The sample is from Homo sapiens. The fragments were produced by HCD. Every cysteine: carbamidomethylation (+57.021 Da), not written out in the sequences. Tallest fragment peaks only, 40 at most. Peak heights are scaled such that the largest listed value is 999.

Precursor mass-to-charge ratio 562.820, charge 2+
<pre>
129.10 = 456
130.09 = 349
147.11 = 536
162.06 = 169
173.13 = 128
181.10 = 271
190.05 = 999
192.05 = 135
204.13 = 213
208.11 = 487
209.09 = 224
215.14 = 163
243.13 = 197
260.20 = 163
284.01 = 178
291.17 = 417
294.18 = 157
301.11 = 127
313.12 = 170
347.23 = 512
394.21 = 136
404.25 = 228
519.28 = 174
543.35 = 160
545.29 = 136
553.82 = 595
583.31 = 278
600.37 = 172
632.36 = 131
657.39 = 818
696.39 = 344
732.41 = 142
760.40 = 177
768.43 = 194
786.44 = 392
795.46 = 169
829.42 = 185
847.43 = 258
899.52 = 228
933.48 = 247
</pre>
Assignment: QPIEGGPVSLK
Probability: 0.99
PTMs: none | Share of listed intensity explained: 54% | Source protein: Fc receptor-like protein 2 (FCRL2, Q96LA5) | Neutral mass: 1123.625 Da
Ions assigned: 129.10 [y1-H2O], 130.09 [y1-NH3], 147.11 [y1], 208.11 [b2-H2O], 209.09 [b2-NH3], 215.14 [int IE-CO], 243.13 [int IE], 260.20 [y2], 347.23 [y3], 543.35 [y5], 553.82 [precursor-H2O 2+], 600.37 [y6], 657.39 [y7], 760.40 [b8-H2O], 768.43 [y8-H2O], 786.44 [y8], 847.43 [b9-H2O], 899.52 [y9]